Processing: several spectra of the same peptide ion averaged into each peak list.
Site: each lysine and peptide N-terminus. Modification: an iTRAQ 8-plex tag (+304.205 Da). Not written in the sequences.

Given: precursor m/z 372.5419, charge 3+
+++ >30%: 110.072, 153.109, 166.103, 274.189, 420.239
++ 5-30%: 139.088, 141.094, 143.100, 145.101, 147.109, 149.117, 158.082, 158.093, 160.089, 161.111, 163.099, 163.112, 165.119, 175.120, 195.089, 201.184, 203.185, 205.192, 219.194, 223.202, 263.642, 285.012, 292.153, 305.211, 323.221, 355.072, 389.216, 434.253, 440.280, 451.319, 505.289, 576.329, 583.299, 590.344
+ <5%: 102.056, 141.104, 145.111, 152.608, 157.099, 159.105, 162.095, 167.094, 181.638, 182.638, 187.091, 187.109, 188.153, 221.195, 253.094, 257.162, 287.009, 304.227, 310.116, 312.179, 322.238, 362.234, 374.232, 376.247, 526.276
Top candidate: DLGHDVR (prob. 0.99)
Chemical formula: C40[13C]7H78N15[15N]O15
Intensity explained: 39%
Cleavages seen: 6 of 6
Organism: Escherichia coli
Marked peaks:
imm. H: 110.072
y1-NH3: 158.093
y1: 175.120
y2-NH3: 257.162
y4 2+: 263.642
y2: 274.189
y5 2+: 292.153
tag ion: 305.211
int. GHD: 310.116
y3: 389.216
b1: 420.239
y4: 526.276
y5: 583.299
b3: 590.344

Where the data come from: The sample was obtained from Escherichia coli. Precursors were fragmented using HCD.